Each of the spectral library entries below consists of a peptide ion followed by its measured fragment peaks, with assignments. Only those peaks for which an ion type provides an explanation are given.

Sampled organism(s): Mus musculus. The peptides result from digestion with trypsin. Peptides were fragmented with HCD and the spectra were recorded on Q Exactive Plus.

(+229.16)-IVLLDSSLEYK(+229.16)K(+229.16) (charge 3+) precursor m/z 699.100
[
136.075 / 4% "immonium Y"
230.169 / 100% "whole tag"
315.258 / 19% "a1"
343.252 / 27% "b1"
376.273 / 43% "y1"
442.320 / 19% "b2"
448.800 / 10% "y3++"
555.404 / 12% "b3"
561.353 / 26% "y5-NH3++"
656.894 / 17% "y7++"
668.489 / 5% "b4"
770.949 / 4% "y9++"
771.451 / 5% "y9++ isotope"
783.514 / 14% "b5"
877.022 / 8% "y11++"
896.591 / 4% "y3"
]
Estimated probability: 99%

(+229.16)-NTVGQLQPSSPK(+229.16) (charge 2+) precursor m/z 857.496
[
186.087 / 7% "GQ internal"
230.169 / 79% "whole tag"
242.149 / 3% "QL internal"
316.218 / 7% "a1"
344.212 / 30% "b1"
376.275 / 18% "y1"
417.264 / 16% "a2"
427.250 / 4% "b2-H2O"
445.259 / 50% "b2"
473.327 / 100% "y2"
516.333 / 11% "a3"
526.318 / 5% "b3-H2O"
542.351 / 3% "y3-H2O"
544.328 / 33% "b3"
560.359 / 21% "y3"
601.349 / 21% "b4"
647.389 / 8% "y4"
701.413 / 14% "a5"
712.382 / 3% "b5-NH3"
726.430 / 4% "y5-H2O"
729.406 / 61% "b5"
744.442 / 99% "y5"
814.494 / 8% "a6"
825.464 / 3% "b6-NH3"
842.490 / 37% "b6"
848.491 / 6% "precursor-H2O++"
848.985 / 17% "precursor-NH3++"
854.489 / 5% "y6-H2O"
855.475 / 17% "y6-NH3"
872.502 / 9% "y6"
942.553 / 7% "a7"
953.518 / 4% "b7-NH3"
970.548 / 44% "b7"
985.583 / 8% "y7"
1154.638 / 6% "b9"
1170.666 / 11% "y9"
1241.671 / 5% "b10"
1269.734 / 4% "y10"
1370.773 / 3% "y11"
]
Estimated probability: 99%